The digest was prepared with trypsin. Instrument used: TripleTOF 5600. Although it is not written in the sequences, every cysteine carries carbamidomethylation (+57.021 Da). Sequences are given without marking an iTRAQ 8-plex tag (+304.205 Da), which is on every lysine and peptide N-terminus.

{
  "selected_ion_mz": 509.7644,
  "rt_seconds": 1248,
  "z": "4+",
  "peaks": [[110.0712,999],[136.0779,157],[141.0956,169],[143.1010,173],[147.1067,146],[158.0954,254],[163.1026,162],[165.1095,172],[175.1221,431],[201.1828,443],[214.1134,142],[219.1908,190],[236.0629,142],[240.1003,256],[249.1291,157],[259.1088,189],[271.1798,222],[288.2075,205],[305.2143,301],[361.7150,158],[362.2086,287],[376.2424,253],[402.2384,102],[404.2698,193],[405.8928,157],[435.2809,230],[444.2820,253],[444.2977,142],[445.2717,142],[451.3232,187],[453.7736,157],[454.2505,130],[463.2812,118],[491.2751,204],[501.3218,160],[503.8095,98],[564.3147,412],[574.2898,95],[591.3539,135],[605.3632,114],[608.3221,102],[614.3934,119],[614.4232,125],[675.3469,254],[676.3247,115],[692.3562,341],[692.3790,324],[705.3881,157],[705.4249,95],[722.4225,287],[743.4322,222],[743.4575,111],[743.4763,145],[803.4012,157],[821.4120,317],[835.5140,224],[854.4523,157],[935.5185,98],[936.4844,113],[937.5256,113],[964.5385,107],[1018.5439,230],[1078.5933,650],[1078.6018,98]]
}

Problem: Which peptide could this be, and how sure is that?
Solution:
1) RFNLAGN(+0.98)HEQEFLR (0.95)

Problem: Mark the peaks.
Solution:
175.1221 y(1)
288.2075 y(2)
564.3147 y(4)
692.3790 y(5)
821.4120 y(6)
722.4225 b(3)
361.7150 b(3)^2+
835.5140 b(4)
453.7736 b(5)^2+
1078.5933 b(7)
608.3221 b(8)^2+
405.8928 b(8)^3+
158.0954 y(1)-NH3
271.1798 y(2)-NH3
675.3469 y(5)-NH3
803.4012 y(6)-H2O
591.3539 b(2)-NH3
705.3881 b(3)-NH3
445.2717 b(5)-NH3^2+
110.0712 imm H
305.2143 intact tag

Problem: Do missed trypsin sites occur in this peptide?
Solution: 1, after R1.

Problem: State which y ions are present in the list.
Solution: y1, y2, y4, y5 and y6.

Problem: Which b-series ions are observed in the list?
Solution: b3, b4, b5, b7 and b8.

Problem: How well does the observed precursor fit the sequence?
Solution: The m/z should be 509.7708 in theory, so the error is -12.6 ppm.